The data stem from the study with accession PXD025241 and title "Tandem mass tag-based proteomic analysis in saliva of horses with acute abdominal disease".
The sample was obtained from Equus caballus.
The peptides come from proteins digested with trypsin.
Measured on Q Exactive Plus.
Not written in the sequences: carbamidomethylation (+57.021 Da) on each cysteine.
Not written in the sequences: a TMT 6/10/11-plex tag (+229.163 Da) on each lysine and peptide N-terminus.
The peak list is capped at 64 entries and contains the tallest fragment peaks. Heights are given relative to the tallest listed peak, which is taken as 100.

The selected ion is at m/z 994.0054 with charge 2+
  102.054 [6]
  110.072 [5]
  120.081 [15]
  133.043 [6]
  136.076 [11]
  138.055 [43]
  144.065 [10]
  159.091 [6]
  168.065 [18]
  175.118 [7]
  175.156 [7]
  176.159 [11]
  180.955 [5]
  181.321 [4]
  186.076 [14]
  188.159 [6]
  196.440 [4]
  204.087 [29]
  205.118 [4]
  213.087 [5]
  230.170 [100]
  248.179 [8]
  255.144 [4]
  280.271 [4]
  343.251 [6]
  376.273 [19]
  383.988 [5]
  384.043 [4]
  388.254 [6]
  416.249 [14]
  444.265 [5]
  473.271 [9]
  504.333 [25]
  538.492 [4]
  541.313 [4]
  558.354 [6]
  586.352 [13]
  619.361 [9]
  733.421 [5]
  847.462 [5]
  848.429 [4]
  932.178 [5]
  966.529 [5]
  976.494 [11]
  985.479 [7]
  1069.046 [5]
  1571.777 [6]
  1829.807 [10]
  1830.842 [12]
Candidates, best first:
* WGLFNEYNDDQK [0.99]
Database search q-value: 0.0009 | Order taken from the database: N8-D9
Peak labels: 376.27 [y1], 504.33 [y2], 619.36 [y3], 848.43 [y5], 416.25 [b1], 473.27 [b2], 586.35 [b3], 733.42 [b4], 847.46 [b5], 976.49 [b6], 388.25 [a1], 558.35 [a3], 985.48 [p-NH3++], 102.05 [E immonium], 120.08 [F immonium], 136.08 [Y immonium], 159.09 [W immonium], 230.17 [whole tag]